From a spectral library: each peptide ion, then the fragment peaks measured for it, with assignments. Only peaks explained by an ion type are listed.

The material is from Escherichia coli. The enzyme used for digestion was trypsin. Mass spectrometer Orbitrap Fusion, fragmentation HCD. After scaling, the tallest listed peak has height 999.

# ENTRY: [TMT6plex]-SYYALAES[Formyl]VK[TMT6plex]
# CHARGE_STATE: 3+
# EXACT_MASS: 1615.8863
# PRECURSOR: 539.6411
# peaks
136.08|158(imm. Y)  317.21|89(b1+)
359.25|27(y1-NH3+)  376.28|999(y1+)
452.28|51(y6++)  475.35|242(y2+)
480.27|265(b2+)  572.37|81(y3-H2O+)
590.38|400(y3+)  615.34|68(a3+)
643.33|484(b3+)  686.38|97(a4+)
701.41|43(y4-H2O+)  714.37|885(b4+)
719.42|224(y4+)  790.46|169(y5+)
799.46|35(a5+)  827.45|256(b5+)
898.49|41(b6+)
Estimated probability: 0.90